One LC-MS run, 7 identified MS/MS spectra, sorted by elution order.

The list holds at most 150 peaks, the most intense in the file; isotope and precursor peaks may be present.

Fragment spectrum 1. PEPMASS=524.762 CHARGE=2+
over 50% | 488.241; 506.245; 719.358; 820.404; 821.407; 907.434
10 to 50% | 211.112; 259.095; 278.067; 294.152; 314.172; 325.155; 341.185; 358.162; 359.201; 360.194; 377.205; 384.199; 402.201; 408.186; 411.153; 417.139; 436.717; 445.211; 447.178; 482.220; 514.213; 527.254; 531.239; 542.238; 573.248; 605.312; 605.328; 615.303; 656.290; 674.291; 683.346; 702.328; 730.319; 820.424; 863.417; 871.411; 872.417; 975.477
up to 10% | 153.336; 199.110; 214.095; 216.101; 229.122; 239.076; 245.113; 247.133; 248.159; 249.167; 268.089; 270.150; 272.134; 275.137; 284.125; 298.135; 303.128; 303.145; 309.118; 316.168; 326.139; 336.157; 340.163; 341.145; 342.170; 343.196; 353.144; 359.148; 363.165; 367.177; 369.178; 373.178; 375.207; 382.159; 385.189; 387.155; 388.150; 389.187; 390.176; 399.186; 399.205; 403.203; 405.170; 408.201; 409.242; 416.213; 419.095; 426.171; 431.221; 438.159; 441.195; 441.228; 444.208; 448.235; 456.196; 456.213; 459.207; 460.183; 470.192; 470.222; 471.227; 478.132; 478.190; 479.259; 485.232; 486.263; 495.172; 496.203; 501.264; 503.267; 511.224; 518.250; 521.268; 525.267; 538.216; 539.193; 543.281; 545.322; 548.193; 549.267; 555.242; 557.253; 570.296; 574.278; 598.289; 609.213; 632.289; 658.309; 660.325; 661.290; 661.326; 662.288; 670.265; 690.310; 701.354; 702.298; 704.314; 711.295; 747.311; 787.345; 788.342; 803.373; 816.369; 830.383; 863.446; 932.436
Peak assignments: 211.112 is b2-H2O | 229.122 is b2 | 245.113 is y4-NH3++ | 248.159 is y2 | 294.152 is y5-H2O++ | 358.162 is internal-VEE | 377.205 is y3 | 402.201 is y7-NH3++ | 416.213 is a4 | 444.208 is b4 | 459.207 is internal-VEET | 488.241 is y4-H2O | 506.245 is y4 | 543.281 is b5 | 605.312 is y5 | 701.354 is y6-H2O | 702.328 is y6-NH3 | 719.358 is y6 | 803.373 is y7-NH3 | 820.404 is y7 | 821.407 is y7 iso1 | 932.436 is y8-NH3
Putative peptide: VETNVEETK (0.99)
Cleavages seen: 6 of 8
Measured neutral mass: 1047.509 Da
Order taken from the database: V1-E2, T8-K9

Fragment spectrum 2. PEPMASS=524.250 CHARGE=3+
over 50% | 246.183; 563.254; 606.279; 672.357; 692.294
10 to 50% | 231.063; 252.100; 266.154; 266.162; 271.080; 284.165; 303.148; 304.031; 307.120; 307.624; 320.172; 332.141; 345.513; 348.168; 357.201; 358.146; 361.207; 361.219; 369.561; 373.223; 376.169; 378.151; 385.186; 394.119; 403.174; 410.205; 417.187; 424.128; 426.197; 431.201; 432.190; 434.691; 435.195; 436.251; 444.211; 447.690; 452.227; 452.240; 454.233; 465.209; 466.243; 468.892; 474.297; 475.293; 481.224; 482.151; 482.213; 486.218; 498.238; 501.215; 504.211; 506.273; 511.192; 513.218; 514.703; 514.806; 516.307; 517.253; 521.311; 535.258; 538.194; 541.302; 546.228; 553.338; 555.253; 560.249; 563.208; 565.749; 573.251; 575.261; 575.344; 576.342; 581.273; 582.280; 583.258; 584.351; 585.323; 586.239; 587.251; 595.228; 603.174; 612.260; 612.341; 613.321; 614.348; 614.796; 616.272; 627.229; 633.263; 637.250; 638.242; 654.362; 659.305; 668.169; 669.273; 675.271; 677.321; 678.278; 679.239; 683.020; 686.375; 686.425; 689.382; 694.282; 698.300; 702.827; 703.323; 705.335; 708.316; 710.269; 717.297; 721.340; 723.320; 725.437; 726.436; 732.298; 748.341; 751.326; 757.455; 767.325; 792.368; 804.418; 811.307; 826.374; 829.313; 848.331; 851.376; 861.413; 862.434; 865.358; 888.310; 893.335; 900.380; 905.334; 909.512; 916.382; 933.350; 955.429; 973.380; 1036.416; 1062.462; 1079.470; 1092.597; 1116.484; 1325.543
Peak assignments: 246.183 is y2 | 361.207 is y3 | 474.297 is y4 | 563.254 is b5-H2O | 575.344 is y5 | 581.273 is b5 | 606.279 is y11-NH3++ | 614.796 is y11++ | 672.357 is y6-NH3 | 689.382 is y6 | 692.294 is b6-H2O | 767.325 is b7 | 804.418 is y7 | 1325.543 is b12
Putative peptide: DNLHTEGDNTLDVK (0.90)
Cleavages seen: 8 of 13
Measured neutral mass: 1569.728 Da
Order taken from the database: D1-L3, H4-T5, E6-G7, V13-K14

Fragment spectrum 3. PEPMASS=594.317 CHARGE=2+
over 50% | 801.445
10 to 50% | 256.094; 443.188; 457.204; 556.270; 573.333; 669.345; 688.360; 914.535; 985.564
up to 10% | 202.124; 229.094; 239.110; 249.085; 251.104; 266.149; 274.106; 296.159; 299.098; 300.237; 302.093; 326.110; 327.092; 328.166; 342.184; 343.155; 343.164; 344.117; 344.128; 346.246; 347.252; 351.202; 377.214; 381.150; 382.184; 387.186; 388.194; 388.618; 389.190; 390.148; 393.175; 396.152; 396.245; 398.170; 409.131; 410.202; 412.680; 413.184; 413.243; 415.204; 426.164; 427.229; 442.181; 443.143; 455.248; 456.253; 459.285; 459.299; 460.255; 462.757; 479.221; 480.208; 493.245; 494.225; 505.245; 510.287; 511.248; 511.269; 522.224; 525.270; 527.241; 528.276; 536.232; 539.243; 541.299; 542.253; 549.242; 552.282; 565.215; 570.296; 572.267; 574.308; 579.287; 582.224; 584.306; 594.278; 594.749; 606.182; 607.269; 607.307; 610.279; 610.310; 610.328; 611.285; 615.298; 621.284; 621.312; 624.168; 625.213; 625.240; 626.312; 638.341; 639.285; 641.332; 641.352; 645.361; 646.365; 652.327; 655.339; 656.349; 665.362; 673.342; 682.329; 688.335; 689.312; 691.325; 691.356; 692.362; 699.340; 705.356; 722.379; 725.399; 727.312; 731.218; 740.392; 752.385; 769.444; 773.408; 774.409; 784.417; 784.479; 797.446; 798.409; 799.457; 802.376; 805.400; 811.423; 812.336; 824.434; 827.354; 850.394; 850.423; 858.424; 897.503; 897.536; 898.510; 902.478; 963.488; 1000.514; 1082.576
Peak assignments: 229.094 is internal-NN | 256.094 is b3-H2O | 274.106 is b3 | 387.186 is b4 | 427.229 is internal-NNVV | 443.188 is internal-DNNV | 457.204 is internal-LDNN | 459.299 is y4 | 573.333 is y5 | 615.298 is b6 | 688.360 is y6 | 784.417 is y7-NH3 | 801.445 is y7 | 897.503 is y8-NH3 | 898.510 is y8-NH3 iso1 | 914.535 is y8 | 985.564 is y9
Putative peptide: DSALLDNNVVK (0.99)
Cleavages seen: 6 of 10
Measured neutral mass: 1186.619 Da
Order taken from the database: D1-S2, N8-K11

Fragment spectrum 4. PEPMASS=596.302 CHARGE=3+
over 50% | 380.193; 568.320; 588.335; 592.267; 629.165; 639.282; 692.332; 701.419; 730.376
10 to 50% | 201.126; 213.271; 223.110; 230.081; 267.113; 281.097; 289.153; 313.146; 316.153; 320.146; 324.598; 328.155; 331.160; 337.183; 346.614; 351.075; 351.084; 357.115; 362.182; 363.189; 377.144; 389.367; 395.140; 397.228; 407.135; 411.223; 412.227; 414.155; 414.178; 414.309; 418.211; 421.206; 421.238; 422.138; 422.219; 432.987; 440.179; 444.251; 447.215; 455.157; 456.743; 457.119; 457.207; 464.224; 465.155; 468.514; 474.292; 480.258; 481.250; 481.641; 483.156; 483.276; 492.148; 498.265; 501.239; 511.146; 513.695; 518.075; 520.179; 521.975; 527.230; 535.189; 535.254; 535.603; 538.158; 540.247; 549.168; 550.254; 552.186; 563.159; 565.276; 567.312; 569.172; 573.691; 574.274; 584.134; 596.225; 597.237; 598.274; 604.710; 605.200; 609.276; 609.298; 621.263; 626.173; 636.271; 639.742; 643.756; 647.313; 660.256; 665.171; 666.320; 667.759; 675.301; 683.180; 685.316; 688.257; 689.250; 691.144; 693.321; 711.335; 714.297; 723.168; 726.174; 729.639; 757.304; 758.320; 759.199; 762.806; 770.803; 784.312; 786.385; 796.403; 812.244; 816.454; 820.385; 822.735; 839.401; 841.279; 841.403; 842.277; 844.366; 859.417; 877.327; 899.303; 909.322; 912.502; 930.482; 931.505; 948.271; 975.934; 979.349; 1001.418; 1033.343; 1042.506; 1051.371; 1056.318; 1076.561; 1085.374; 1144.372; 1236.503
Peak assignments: 331.160 is internal-TQT | 362.182 is b3-H2O | 363.189 is b3-H2O iso1 | 377.144 is internal-FDN | 380.193 is b3 | 456.743 is y8-H2O++ | 457.207 is internal-DNIN | 474.292 is y4 | 480.258 is internal-HITQ | 588.335 is y5 | 592.267 is b5-NH3 | 609.298 is b5 | 692.332 is b6-H2O | 693.321 is b6-NH3 | 701.419 is y6 | 839.401 is b7-H2O | 930.482 is y8
Putative peptide: EHITQTFDNINDLVK (0.99)
Cleavages seen: 6 of 14
Measured neutral mass: 1785.884 Da
Order taken from the database: E1-I3, T4-Q5, T6-F7, D8-N9, D12-K15

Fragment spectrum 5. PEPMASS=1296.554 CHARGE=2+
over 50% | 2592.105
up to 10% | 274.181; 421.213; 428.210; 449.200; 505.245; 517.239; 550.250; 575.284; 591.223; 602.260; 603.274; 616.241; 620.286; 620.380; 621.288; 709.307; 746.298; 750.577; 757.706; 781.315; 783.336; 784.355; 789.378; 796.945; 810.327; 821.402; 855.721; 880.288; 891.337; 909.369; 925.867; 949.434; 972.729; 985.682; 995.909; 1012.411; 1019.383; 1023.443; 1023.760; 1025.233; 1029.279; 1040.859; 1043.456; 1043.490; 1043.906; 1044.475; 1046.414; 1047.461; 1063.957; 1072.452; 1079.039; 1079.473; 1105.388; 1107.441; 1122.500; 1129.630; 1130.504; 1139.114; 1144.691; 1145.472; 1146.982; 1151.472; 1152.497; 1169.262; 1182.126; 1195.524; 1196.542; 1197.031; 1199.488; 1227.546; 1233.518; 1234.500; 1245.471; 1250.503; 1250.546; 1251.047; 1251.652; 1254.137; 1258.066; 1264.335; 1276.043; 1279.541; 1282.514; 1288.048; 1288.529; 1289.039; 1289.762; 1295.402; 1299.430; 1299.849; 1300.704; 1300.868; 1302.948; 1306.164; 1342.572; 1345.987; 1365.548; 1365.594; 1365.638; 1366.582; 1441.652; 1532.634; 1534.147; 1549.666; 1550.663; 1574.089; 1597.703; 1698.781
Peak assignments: 274.181 is y2 | 449.200 is b4 | 505.245 is y4 | 550.250 is b5 | 602.260 is y5-H2O | 603.274 is b6-H2O | 620.286 is y5 | 621.288 is b6 | 781.315 is b7 | 783.336 is y6 | 909.369 is b8 | 1043.456 is y8 | 1063.957 is y18-NH3++ | 1072.452 is y18++ | 1130.504 is y9 | 1151.472 is b10 | 1195.524 is y20++ | 1227.546 is y10 | 1233.518 is b11-NH3 | 1250.546 is b11 | 1288.048 is prec-NH3++ | 1342.572 is y11 | 1365.548 is b12 | 1441.652 is y12 | 1532.634 is b14-NH3 | 1549.666 is b14 | 1550.663 is b14 iso1 | 2592.105 is prec
Putative peptide: SDVFTAC[+57.0215]QNQVDPSPYYDAC[+57.0215]VR (0.90)
Cleavages seen: 15 of 21
Measured neutral mass: 2591.093 Da
Order taken from the database: S1-D2, V3-F4, N9-Q10, P15-Y16, A19-C20, V21-R22

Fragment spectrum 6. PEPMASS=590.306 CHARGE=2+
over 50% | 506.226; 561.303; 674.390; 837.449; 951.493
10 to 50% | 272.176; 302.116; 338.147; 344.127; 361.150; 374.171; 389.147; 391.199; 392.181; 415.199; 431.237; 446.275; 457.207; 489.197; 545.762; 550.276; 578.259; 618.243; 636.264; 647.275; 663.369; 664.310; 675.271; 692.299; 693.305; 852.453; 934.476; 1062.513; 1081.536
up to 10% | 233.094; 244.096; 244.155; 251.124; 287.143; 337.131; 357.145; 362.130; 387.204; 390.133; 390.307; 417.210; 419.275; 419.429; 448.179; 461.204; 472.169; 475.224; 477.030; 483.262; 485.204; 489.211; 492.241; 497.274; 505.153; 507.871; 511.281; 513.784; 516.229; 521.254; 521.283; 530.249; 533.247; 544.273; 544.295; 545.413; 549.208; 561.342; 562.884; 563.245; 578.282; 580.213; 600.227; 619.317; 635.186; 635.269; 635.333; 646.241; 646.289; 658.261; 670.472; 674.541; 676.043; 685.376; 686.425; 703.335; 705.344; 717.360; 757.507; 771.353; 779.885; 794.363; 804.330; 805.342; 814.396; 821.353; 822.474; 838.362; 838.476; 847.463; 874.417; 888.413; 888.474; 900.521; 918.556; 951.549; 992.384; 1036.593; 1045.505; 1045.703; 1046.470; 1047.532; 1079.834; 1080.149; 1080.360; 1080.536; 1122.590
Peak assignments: 391.199 is internal-NYL | 392.181 is internal-YLD | 415.199 is internal-LDW | 446.275 is y3 | 489.197 is b4-NH3 | 506.226 is b4 | 544.273 is y4-NH3 | 561.303 is y4 | 578.259 is internal-YLDW | 674.390 is y5 | 837.449 is y6 | 934.476 is y7-NH3 | 951.493 is y7 | 1062.513 is y8-H2O | 1080.536 is y8
Putative peptide: VENYLDWIK (0.99)
Cleavages seen: 6 of 8
Measured neutral mass: 1178.597 Da
Order taken from the database: W7-K9

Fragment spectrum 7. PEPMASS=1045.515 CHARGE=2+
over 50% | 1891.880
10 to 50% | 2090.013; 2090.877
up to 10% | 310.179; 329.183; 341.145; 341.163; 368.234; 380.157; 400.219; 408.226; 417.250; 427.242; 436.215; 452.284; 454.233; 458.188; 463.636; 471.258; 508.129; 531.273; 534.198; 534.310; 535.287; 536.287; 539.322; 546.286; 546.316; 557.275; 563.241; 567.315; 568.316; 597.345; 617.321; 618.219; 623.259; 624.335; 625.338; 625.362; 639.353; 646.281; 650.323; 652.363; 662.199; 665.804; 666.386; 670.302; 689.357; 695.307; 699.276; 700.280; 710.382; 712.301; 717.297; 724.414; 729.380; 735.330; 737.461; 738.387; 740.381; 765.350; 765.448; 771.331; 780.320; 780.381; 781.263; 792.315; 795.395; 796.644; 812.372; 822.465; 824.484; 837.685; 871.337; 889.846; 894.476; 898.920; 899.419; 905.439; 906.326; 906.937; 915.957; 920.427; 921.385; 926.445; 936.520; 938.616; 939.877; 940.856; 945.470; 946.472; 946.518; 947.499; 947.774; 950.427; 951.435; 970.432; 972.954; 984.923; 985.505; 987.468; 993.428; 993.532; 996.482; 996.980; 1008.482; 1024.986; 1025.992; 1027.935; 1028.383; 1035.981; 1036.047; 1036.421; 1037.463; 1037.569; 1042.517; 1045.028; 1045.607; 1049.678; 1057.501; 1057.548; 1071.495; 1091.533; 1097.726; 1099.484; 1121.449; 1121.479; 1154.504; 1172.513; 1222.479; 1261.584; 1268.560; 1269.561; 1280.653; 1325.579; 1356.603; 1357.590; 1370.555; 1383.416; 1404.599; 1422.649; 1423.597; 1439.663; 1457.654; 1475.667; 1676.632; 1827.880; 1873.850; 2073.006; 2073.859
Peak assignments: 341.145 is internal-PGAD | 400.219 is y3-NH3 | 417.250 is y3 | 546.286 is y4 | 567.315 is internal-PGADLI | 617.321 is y5 | 652.363 is b7 | 765.448 is b8 | 822.465 is b9 | 936.520 is b10 | 950.427 is y8 | 951.435 is y8 iso1 | 987.468 is y19-NH3++ | 993.532 is b11 | 1154.504 is y10 | 1261.584 is y12-CH4SO | 1268.560 is y11 | 1269.561 is y11 iso1 | 1325.579 is y12 | 1827.880 is y18-CH4SO | 1873.850 is y18-H2O | 1891.880 is y18 | 2090.013 is prec
Putative peptide: VVPGADLIGNGFDAM[+15.9949]AEELR (0.90)
Cleavages seen: 10 of 19
Measured neutral mass: 2089.015 Da
Order taken from the database: P3-L7, D13-M15, E18-R20
Further peaks fit a co-eluting peptide: VLTTC[+57.0215]C[+57.0215]GEAEAQTC[+57.0215]FDTK (2+), giving 771.331 is y6 | 970.432 is y8 | 1121.449 is b10 | 1676.632 is y14

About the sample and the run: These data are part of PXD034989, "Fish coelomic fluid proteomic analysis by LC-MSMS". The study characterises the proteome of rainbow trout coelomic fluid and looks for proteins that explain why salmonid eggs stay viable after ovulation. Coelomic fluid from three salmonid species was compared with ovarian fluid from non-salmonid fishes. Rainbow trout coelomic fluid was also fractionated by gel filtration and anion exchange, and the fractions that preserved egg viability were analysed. Digestion: trypsin. Instrument: timsTOF Pro.